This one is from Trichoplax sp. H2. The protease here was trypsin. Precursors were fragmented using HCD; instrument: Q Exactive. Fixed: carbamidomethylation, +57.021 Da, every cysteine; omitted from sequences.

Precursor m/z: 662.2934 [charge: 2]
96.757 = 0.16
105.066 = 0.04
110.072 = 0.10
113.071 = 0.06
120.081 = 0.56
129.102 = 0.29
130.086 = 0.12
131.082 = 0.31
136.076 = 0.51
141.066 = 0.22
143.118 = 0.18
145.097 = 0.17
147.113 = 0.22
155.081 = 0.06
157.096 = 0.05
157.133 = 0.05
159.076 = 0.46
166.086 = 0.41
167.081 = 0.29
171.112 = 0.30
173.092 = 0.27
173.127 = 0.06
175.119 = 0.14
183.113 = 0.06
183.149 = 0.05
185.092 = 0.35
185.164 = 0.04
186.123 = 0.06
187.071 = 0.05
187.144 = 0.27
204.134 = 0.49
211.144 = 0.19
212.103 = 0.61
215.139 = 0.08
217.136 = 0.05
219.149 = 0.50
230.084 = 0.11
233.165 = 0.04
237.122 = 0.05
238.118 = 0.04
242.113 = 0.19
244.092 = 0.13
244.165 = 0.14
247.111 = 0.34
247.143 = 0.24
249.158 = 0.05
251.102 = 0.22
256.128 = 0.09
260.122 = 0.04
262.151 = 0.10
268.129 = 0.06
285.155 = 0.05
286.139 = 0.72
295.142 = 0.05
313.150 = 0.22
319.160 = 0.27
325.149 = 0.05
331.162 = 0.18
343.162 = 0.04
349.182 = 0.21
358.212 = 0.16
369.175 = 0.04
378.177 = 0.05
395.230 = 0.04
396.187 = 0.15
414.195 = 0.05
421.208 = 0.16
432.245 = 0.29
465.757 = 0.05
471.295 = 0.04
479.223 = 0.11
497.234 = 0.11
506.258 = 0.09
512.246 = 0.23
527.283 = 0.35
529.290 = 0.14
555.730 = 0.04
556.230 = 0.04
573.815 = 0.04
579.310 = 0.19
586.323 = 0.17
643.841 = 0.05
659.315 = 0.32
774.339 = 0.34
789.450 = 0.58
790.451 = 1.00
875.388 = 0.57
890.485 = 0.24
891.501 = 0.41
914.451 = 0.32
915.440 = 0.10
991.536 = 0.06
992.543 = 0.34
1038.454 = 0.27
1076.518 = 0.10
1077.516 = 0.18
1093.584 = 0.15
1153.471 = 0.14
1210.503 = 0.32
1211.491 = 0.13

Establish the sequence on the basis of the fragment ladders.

Since the precursor at m/z 662.2934 has charge 2+, its neutral mass is 1322.572 Da.

The y ladder begins at 19.018 (water plus a proton) and is read from the C-terminus:
y1 175.119: +156.101 = R
y2 262.151: +87.032 = S
y3 349.182: +87.031 = S
y4 512.246: +163.064 = Y
y5 659.315: +147.069 = F
y6 774.339: +115.024 = D
y7 875.388: +101.049 = T
y8 1038.454: +163.066 = Y
y9 1153.471: +115.017 = D
y10 1210.503: +57.032 = G
Remaining mass between the last y ion and MH+: 113.08 = L/I

b ions: N-terminus first, starting mass one proton (1.007):
b2 171.112: +170.105 = possibly A + V, or G + L/I
b3 286.139: +115.027 = D

Answer: the peptide is IGDYTDFYSSR, with calculated mass 1322.578 Da. The ladders do not distinguish L from I.

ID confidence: 99%
Interpreted peaks: imm F 120.081, imm Y 136.076, a2 143.118, b2 171.112, y1 175.119, y2 262.151, b3-H2O 268.129, b3 286.139, y3 349.182, y4 512.246, y5 659.315, y6 774.339, y7 875.388, y8 1038.454, y9 1153.471, y10 1210.503